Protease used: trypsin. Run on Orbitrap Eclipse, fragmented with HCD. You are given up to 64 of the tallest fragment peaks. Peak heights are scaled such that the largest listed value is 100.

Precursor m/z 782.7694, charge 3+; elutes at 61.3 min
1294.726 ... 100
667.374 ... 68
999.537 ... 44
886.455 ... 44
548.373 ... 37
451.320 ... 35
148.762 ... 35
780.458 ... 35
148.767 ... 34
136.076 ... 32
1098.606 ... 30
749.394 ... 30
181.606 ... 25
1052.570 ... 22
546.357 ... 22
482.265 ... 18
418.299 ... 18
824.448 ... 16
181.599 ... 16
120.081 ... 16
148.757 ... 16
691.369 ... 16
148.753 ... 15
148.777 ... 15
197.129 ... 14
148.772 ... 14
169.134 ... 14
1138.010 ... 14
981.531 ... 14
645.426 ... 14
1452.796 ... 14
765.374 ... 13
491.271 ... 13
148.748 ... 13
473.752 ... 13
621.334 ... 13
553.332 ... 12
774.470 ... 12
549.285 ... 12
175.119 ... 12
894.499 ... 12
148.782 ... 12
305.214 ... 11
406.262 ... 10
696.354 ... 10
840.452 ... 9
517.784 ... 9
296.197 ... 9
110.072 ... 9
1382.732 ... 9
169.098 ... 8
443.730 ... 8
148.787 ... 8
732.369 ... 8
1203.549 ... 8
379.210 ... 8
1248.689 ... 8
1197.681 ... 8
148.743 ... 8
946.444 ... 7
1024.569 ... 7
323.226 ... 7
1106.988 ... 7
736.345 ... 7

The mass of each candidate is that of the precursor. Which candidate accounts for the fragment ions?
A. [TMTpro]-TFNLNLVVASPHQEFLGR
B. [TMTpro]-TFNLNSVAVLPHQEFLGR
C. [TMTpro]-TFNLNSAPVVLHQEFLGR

Best fit: C

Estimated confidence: very high
What each peak is: 175.12 y1 | 621.33 y5 | 749.39 y6 | 886.46 y7 | 443.73 y7^2 | 999.54 y8 | 1098.61 y9 | 1197.68 y10 | 1294.73 y11 | 1452.80 y13 | 406.26 b1 | 553.33 b2 | 667.37 b3 | 780.46 b4 | 894.50 b5 | 981.53 b6 | 1052.57 b7 | 1248.69 b9 | 732.37 y6-NH3 | 491.27 y8-H2O^2 | 1024.57 a7 | 169.10 int(AP) | 169.13 int(PV-CO) | 197.13 int(PV) | 296.20 int(PVV) | 379.21 int(LHQ) | 110.07 immonium H | 120.08 immonium F | 305.21 whole tag